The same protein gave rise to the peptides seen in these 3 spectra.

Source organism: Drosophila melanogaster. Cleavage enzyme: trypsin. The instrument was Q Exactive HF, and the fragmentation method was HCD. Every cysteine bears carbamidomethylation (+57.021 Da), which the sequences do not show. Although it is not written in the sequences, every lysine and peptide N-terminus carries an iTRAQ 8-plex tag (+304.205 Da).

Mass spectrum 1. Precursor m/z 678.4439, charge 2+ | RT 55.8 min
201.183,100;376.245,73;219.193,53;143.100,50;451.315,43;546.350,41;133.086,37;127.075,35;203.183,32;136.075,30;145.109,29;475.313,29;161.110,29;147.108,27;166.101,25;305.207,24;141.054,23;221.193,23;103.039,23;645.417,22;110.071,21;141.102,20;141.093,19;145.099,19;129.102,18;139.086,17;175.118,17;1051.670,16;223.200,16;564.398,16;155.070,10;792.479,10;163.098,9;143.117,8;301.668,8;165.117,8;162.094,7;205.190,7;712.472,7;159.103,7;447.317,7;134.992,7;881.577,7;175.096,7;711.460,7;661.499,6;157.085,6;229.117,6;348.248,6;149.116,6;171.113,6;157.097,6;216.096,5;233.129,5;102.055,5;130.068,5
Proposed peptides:
1. AVAVFLK | secure
Fragment ions: 451.315 is y1 | 564.398 is y2 | 711.460 is y3 | 881.577 is y5 | 376.245 is b1 | 475.313 is b2 | 546.350 is b3 | 645.417 is b4 | 792.479 is b5 | 348.248 is a1 | 447.317 is a2 | 305.207 is tag ion

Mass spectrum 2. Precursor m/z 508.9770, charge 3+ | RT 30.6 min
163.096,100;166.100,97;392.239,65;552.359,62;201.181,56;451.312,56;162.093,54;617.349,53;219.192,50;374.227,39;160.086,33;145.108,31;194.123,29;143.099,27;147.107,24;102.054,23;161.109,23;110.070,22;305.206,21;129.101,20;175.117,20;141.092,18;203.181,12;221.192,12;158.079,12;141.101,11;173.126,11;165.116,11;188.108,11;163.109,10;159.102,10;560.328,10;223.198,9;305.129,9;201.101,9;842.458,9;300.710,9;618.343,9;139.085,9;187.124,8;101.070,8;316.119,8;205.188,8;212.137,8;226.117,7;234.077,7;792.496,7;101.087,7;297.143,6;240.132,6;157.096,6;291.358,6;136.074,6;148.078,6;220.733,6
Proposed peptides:
1. SPAGVGSITK | secure
Fragment ions: 451.312 is y1 | 552.359 is y2 | 392.239 is b1 | 560.328 is b3 | 617.349 is b4 | 842.458 is b7-H2O | 226.117 is PAG internal

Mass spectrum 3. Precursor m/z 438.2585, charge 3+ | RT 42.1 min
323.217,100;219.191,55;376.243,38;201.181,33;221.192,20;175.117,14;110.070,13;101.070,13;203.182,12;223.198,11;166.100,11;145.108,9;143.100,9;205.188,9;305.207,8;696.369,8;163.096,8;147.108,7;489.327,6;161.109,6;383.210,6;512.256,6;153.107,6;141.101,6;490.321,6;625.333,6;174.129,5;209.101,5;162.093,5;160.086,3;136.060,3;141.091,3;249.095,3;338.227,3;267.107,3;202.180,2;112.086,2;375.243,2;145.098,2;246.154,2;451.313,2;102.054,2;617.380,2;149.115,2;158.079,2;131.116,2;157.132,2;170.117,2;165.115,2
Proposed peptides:
1. ALQALEHAR | secure
Fragment ions: 175.117 is y1 | 246.154 is y2 | 383.210 is y3 | 512.256 is y4 | 625.333 is y5 | 696.369 is y6 | 376.243 is b1 | 489.327 is b2 | 617.380 is b3 | 101.070 is immonium Q | 102.054 is immonium E | 110.070 is immonium H | 112.086 is immonium R-NH3 | 305.207 is tag ion

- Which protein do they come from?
  Small ribosomal subunit protein eS19A (RpS19a, P39018).

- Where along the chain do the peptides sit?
  AVAVFLK (17-23), SPAGVGSITK (68-77), ALQALEHAR (103-111).

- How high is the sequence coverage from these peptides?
  The sequence coverage is 26 of 156 residues, equal to 17%.